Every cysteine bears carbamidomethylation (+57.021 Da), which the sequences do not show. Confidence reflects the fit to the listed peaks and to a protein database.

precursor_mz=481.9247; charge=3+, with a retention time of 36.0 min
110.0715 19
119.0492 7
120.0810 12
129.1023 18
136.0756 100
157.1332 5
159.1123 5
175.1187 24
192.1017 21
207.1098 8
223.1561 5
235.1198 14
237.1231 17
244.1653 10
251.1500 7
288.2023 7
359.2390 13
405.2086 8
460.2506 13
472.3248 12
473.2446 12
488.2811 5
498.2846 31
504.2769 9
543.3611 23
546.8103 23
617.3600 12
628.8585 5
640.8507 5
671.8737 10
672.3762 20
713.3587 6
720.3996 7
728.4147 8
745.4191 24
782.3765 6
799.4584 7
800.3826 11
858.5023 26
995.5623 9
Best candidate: YTSPHLQLVTER - 0.99
Elemental formula: C64H102N18O20
Intensity explained: 57%
Bond coverage: 9 of 11
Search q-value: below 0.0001
Organism: Amycolatopsis mediterranei
Observed mass: 1442.752 Da
Interpreted peaks: immonium Y = 136.0756 | y8^2 = 498.2846 | y7 = 858.5023 | y1 = 175.1187 | y6 = 745.4191 | y9^2 = 546.8103 | immonium H = 110.0715 | a2 = 237.1231 | int. PH = 235.1198 | y5 = 617.3600 | y8 = 995.5623 | y4 = 504.2769 | y3 = 405.2086 | int. HL = 251.1500 | y11^2 = 640.8507 | int. HL-28 = 223.1561
Probably mixed in: VSARPSDSVALALR, 3+, precursor 481.28. Ions: y2 = 288.2023 | y3 = 359.2390 | y4 = 472.3248 | y5 = 543.3611 | b7 = 713.3587

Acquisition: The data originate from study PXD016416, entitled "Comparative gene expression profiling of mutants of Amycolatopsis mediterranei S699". Sampled organism(s): Amycolatopsis mediterranei S699. Recorded for this sample: material: cells. The protein sample was treated with trypsin for digestion. Run on Q Exactive.